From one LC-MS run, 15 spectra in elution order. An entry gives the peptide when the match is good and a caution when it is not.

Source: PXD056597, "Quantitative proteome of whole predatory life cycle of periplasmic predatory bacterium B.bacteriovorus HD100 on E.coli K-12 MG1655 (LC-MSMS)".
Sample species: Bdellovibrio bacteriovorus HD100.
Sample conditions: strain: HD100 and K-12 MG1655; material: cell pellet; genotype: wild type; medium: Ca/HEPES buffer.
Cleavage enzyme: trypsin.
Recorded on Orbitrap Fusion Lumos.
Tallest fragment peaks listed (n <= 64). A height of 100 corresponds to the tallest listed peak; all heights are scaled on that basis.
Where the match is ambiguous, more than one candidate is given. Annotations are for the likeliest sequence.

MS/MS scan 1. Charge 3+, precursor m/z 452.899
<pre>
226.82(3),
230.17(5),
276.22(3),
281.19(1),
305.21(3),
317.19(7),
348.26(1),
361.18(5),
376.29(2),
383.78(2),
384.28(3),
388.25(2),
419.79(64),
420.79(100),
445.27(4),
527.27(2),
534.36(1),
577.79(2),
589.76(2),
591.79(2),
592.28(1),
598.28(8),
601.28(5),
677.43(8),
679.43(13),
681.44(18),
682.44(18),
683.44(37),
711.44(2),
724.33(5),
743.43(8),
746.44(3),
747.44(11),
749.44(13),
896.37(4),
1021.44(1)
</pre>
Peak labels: 361.18: y(3), 724.33: y(6), 896.37: y(8), 317.19: b(3)^2+, 527.27: b(7)^2+, 591.79: b(8)^2+, 305.21: intact tag
Possible peptides:
#1 (+304.21)-RGDSFEGER (prob. 90%)
Share of listed intensity explained: 8% | Protein: HD-GYP domain-containing protein (Bd1817, Q6MM30)

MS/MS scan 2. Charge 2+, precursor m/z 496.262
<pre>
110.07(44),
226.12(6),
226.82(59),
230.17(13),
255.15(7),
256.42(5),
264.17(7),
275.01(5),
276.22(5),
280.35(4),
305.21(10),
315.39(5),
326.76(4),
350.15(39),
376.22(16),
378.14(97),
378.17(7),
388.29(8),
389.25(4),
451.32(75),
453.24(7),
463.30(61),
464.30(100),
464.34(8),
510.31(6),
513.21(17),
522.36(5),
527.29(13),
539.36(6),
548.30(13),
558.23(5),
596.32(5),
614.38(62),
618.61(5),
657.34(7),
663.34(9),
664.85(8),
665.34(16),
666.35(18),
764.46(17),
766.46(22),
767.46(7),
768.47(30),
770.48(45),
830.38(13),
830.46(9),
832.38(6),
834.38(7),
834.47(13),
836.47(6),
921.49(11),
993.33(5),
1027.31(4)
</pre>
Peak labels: no assignments
Possible peptides: no confident match

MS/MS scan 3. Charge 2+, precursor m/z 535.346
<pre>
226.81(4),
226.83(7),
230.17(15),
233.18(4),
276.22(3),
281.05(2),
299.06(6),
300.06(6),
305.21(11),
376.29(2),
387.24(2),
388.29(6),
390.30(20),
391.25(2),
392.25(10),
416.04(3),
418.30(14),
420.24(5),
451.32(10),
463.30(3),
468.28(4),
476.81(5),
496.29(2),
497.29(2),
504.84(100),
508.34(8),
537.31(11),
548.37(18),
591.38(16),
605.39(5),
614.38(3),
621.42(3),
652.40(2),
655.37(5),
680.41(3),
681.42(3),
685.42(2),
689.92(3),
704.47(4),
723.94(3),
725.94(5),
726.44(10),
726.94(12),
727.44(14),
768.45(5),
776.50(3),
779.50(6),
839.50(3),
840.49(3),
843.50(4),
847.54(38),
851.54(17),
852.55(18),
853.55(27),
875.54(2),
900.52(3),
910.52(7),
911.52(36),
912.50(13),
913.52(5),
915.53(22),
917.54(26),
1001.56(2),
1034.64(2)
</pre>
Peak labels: no assignments
Possible peptides: not identified

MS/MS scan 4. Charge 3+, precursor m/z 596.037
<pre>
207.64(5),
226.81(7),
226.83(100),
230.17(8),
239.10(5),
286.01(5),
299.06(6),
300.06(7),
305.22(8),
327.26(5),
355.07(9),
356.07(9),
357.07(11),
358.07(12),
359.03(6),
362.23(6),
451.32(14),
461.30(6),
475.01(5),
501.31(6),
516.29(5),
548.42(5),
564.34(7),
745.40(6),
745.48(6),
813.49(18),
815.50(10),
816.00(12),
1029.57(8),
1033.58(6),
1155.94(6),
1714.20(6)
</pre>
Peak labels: no assignments
Possible peptides: no reliable match

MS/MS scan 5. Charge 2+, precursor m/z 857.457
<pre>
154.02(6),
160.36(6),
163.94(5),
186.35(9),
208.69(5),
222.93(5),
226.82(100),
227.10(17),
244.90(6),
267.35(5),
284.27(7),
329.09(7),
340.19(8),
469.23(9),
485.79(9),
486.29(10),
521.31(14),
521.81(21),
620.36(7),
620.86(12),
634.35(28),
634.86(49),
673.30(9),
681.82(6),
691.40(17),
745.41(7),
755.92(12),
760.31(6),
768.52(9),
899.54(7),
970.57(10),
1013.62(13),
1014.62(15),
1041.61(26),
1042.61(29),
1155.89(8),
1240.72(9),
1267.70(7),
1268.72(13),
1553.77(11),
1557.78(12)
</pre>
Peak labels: 673.30: y(6), 899.54: b(6), 970.57: b(7), 485.79: b(7)^2+, 1041.61: b(8), 521.31: b(8)^2+, 1267.70: b(10), 634.35: b(10)^2+, 1013.62: a(8), 486.29: b(7)^2+ M+1, 1014.62: a(8) M+1, 1042.61: b(8) M+1
Possible peptides:
#1 (+304.21)-RAQAPAAAPEIEGE (prob. 55%)

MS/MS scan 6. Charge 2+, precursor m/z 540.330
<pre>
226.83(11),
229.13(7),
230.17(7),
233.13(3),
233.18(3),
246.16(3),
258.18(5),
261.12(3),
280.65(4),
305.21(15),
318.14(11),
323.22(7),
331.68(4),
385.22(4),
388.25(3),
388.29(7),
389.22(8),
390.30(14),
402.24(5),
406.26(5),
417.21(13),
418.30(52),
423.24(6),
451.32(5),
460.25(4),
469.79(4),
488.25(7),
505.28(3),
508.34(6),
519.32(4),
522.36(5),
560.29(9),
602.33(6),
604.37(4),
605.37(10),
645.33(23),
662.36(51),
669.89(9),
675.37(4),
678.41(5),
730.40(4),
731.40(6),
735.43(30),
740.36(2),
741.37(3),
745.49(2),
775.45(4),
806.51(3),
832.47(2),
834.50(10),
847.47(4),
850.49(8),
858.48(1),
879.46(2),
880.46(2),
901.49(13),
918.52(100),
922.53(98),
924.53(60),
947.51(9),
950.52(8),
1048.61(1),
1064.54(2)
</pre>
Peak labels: no assignments
Possible peptides: no reliable match

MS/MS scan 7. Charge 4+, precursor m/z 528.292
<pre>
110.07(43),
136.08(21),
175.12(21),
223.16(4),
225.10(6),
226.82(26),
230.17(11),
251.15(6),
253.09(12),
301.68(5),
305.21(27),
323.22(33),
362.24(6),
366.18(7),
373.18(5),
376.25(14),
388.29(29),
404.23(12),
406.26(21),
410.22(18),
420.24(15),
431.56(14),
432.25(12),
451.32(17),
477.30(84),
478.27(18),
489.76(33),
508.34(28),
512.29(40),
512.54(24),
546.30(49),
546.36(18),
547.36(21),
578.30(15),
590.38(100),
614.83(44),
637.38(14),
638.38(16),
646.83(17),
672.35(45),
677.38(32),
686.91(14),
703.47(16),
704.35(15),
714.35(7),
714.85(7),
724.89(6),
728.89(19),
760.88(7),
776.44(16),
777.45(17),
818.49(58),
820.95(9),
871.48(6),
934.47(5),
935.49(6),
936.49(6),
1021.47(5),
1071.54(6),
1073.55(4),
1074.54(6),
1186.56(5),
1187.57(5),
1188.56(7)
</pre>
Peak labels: no assignments
Possible peptides: no peptide assigned

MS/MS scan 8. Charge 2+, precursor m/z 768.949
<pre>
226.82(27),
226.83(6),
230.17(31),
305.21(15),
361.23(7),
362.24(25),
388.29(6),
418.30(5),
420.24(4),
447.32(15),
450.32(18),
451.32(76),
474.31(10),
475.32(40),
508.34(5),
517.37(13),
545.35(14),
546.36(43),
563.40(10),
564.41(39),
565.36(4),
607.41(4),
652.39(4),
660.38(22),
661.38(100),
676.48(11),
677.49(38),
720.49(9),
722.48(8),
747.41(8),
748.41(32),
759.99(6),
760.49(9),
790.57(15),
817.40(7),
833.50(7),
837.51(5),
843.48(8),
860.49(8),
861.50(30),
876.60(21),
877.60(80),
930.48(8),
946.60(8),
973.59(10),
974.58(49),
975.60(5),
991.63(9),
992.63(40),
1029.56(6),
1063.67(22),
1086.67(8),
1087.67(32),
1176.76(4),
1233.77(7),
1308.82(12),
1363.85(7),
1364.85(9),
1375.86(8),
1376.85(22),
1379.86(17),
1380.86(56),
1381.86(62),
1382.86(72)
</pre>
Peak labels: 451.32: y(1), 508.34: y(2), 607.41: y(3), 720.49: y(4), 420.24: b(1), 817.40: b(4), 930.48: b(5), 1029.56: b(6), 305.21: intact tag
Possible peptides:
#1 (+304.21)-DSYFLVGK(+304.21) (prob. 90%)
Share of listed intensity explained: 10% | Protein: Uncharacterized protein (Bd3239, Q6MIC5)

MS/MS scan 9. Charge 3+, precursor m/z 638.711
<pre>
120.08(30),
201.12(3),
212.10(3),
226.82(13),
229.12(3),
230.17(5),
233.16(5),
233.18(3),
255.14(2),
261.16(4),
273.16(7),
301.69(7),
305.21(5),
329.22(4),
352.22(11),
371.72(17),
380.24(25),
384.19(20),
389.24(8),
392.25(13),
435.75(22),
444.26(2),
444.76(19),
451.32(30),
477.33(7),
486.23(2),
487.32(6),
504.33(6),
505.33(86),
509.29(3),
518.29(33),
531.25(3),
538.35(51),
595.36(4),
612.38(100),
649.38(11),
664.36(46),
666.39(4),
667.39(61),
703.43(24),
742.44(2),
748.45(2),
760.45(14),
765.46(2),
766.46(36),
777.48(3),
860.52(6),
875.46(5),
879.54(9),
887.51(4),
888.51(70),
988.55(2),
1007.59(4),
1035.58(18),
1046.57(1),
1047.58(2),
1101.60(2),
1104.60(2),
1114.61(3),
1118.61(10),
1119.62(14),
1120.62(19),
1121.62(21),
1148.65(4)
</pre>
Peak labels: 451.32: y(1), 538.35: y(2), 667.39: y(3), 766.46: y(4), 879.54: y(5), 392.25: b(1), 505.33: b(2), 703.43: b(4), 760.45: b(5), 888.51: b(6), 1035.58: b(7), 1148.65: b(8), 649.38: y(3)-H2O, 748.45: y(4)-H2O, 487.32: b(2)-H2O, 742.44: b(5)-H2O, 477.33: a(2), 860.52: a(6), 201.12: internal VE-CO, 229.12: internal VE, 233.16: internal FL-CO, 261.16: internal FL, 384.19: internal PTGQ, 531.25: internal PTGQF, 120.08: imm(F), 305.21: intact tag
Possible peptides:
#1 (+304.21)-SIPTGQFLVESK(+304.21) (prob. 99%)
Share of listed intensity explained: 54% | Protein: Uncharacterized protein (Bd3604, Q6MHE5)
Further peaks fit a co-eluting peptide: (+304.21)-MLDPNLLR (2+), giving 612.38: y(5), 664.36: b(3), 875.46: b(5), 988.55: b(6)

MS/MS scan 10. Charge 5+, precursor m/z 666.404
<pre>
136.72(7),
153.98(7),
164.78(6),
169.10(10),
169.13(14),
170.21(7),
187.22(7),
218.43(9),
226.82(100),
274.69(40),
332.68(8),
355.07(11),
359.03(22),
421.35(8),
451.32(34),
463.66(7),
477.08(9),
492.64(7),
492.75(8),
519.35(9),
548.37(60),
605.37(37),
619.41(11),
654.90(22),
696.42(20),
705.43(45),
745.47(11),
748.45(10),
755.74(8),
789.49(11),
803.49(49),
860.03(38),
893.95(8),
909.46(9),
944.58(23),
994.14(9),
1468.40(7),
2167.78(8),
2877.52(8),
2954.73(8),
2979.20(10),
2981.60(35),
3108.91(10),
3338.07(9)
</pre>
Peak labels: 451.32: y(1), 548.37: y(2), 274.69: y(2)^2+, 619.41: y(3), 748.45: y(4), 944.58: y(6), 605.37: b(5)^2+, 654.90: b(6)^2+, 705.43: b(7)^2+, 803.49: b(9)^2+, 860.03: b(10)^2+, 696.42: b(7)-H2O^2+, 169.10: internal PA
Possible peptides:
#1 (+304.21)-TEEIK(+304.21)VTPVIPAVTPSIPVEAPK(+304.21) (prob. 90%)
Share of listed intensity explained: 50% | Protein: Hypothetical abductin-like protein (Bd0834, Q6MPL5)

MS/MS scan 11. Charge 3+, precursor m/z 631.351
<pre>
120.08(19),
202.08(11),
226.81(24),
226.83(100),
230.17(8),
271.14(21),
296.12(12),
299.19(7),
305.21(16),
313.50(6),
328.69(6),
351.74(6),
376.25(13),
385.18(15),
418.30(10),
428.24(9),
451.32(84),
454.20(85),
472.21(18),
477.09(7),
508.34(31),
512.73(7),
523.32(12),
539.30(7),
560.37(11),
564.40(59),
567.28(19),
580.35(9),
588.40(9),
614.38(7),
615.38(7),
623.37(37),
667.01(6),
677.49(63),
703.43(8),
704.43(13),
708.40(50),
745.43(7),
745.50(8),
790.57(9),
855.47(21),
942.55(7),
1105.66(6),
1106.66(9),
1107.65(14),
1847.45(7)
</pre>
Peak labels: no assignments
Possible peptides: unassigned

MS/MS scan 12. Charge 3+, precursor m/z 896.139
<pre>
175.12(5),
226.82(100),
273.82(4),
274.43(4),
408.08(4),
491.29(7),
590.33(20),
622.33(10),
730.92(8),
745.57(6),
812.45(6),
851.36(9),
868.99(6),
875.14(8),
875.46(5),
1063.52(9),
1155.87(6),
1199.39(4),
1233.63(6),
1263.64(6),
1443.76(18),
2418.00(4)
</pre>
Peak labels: 175.12: y(1), 851.36: y(8), 1063.52: y(10), 1233.63: y(12), 1443.76: y(14), 491.29: b(3)^2+, 622.33: b(5)^2+, 812.45: b(9)^2+, 868.99: b(10)^2+
Possible peptides:
#1 (+304.21)-EK(+304.21)DM(+15.99)DPLAVLVSSANAMDR (prob. 90%)
Share of listed intensity explained: 30% | Protein: HD-GYP domain-containing protein (Bd1817, Q6MM30)

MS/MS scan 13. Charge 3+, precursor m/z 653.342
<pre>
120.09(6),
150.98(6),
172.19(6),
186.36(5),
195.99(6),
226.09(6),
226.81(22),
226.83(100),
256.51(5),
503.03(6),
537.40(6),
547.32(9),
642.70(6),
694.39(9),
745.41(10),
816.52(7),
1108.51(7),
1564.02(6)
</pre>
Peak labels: no assignments
Possible peptides: no confident match

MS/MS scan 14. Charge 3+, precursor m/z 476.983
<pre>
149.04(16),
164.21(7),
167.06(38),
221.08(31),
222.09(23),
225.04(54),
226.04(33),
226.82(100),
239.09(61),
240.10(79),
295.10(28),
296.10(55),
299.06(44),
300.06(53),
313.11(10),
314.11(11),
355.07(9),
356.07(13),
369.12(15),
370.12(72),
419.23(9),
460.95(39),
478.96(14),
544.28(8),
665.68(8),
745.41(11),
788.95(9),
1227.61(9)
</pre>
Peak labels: no assignments
Possible peptides: unassigned

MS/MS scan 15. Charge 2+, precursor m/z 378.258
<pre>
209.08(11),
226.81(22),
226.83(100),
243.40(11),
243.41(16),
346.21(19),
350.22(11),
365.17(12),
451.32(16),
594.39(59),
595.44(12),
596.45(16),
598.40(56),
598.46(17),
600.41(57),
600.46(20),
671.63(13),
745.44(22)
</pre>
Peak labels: no assignments
Possible peptides: unidentified